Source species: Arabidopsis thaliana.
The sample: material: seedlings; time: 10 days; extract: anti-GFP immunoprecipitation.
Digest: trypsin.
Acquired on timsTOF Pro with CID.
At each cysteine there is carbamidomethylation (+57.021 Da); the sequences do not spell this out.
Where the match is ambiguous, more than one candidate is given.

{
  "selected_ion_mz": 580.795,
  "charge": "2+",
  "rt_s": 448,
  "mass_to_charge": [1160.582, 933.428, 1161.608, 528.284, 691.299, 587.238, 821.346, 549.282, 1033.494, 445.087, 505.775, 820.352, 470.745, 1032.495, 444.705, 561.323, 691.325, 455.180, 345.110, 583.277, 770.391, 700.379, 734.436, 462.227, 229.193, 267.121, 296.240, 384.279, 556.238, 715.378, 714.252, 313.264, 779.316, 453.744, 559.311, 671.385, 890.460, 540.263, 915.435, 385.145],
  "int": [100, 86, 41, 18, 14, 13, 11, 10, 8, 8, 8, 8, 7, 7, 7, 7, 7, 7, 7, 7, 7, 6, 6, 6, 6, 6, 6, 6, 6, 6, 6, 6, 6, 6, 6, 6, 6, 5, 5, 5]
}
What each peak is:
462.227	y4
691.299	y6 +ND
933.428	y8 +LE
1032.495	y9 +V
313.264	a3
1160.582	precursor
1033.494	y9 13C
Possible peptides:
1. KVLENDDEAK (90%)
Modified residues: none; Chemical formula: C48H81N13O20; Theoretical neutral mass: 1159.5721 Da; Explained intensity: 46%; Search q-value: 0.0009; Neutral mass: 1159.575 Da; Order not shown by the fragments: L3-E4, N5-D6, D7-K10